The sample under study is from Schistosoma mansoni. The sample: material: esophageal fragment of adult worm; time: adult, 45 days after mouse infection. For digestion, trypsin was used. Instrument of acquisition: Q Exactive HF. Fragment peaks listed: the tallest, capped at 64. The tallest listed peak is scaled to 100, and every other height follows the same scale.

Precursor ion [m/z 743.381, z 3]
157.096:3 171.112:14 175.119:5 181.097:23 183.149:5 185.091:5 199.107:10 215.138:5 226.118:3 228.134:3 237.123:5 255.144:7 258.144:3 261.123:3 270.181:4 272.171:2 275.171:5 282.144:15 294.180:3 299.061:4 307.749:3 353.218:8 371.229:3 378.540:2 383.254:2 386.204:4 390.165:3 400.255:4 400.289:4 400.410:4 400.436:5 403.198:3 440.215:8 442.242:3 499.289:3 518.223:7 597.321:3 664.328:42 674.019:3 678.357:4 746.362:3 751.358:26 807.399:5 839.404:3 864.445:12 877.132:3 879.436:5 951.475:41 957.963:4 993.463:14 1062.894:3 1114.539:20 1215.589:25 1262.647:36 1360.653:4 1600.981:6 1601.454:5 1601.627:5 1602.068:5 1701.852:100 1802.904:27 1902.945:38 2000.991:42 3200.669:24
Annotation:
175.119	y1
228.134	b3
255.144	y2-NH3
272.171	y2
440.215	internal-PIND
442.242	internal-DLRG
678.357	y6
746.362	y13++
807.399	y7
993.463	y9
1262.647	y11
1360.653	y12-NH3
1701.852	y15
1802.904	y16
2000.991	y18
Candidates:
  GGLPTTPINDLRGEEAATYPR (98%)
Mods: none | Bond coverage: 10 of 20 | Protein match: Adducin related protein (A0A5K4EIA9) | Organism: Schistosoma mansoni
Probable co-eluting peptide: GVITYSLSPYEQK, 2+, precursor 742.88. Ions: b2 157.096, b3 270.181, y2 275.171, b4 371.229, y5 664.328, y6 751.358, y7 864.445, y8 951.475, y9 1114.539, y10 1215.589